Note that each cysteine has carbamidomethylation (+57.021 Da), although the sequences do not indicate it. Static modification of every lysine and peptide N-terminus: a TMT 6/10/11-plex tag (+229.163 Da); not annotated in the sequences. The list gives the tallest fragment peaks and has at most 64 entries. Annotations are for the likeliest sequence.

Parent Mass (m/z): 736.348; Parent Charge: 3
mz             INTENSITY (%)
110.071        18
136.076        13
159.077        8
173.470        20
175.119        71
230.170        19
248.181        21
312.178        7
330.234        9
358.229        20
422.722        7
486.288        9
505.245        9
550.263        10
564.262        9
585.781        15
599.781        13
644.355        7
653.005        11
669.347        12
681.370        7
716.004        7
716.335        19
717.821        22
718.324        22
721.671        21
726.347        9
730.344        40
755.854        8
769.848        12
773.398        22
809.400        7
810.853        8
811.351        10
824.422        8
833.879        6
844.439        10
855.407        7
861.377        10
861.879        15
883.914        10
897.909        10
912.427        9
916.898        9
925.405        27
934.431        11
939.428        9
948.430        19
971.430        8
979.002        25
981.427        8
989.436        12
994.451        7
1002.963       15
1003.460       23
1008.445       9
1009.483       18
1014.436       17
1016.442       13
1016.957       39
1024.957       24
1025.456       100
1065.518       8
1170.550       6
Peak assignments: nothing assigned
Rank 1: unassigned
Precursor neutral mass: 2206.022 Da

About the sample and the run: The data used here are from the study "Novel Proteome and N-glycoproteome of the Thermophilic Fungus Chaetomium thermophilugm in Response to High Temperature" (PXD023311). This one is from Thermochaetoides thermophila. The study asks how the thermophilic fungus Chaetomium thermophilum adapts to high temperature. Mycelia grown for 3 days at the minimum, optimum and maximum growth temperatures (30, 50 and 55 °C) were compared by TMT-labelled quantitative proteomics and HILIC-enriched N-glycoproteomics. The sample: strain: CGMCC 3.17990; material: mycelium; medium: CCM medium; time: 3 days growth; temperature: 30, 50 and 55 °C mixed in one TMT set; fraction: 4. Digestion protease: trypsin. Instrument: Q Exactive Plus; fragmentation: HCD.